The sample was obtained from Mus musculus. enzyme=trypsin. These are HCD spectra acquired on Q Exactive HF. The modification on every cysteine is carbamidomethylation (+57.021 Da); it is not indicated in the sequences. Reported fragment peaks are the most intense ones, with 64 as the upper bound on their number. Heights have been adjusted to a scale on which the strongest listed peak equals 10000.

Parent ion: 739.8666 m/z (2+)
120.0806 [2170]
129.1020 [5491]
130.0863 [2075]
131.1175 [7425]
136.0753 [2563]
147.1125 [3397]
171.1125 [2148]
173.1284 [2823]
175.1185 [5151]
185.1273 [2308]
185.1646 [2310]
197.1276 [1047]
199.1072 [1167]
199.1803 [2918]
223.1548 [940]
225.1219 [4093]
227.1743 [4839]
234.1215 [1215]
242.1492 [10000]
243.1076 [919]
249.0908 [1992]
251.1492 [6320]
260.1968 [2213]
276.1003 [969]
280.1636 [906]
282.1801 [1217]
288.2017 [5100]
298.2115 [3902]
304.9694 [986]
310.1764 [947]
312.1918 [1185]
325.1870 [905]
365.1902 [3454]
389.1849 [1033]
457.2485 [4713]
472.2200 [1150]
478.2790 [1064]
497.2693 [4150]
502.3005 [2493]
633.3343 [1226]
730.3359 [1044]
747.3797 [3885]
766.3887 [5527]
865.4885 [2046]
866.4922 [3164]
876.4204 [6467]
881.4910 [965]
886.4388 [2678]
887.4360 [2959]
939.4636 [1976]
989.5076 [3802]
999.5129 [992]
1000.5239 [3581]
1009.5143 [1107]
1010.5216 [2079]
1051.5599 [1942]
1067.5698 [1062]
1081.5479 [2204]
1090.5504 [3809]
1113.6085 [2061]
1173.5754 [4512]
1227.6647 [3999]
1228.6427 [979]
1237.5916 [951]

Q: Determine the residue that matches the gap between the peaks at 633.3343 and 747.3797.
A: The separation is 114.0454, consistent with asparagine (N) at residue mass 114.0429.

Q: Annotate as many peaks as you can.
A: 129.1020 [y_1-H2O], 130.0863 [y_1-NH3], 147.1125 [y_1], 225.1219 [b_2-NH3], 242.1492 [b_2], 260.1968 [y_2], 325.1870 [b_3-CH4SO], 389.1849 [b_3], 472.2200 [b_4-H2O], 502.3005 [y_4], 633.3343 [y_5], 747.3797 [y_6], 876.4204 [y_7], 989.5076 [y_8], 1090.5504 [y_9], 1237.5916 [y_10]

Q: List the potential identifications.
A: LQM[Oxidation]TIENMNQLK
ID confidence: 0.99

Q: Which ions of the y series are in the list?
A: y1, y2, y4, y5, y6, y7, y8, y9 and y10.

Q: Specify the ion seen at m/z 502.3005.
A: m/z 502.3005: y_4, the last 4 residues (NQLK), charge 1+.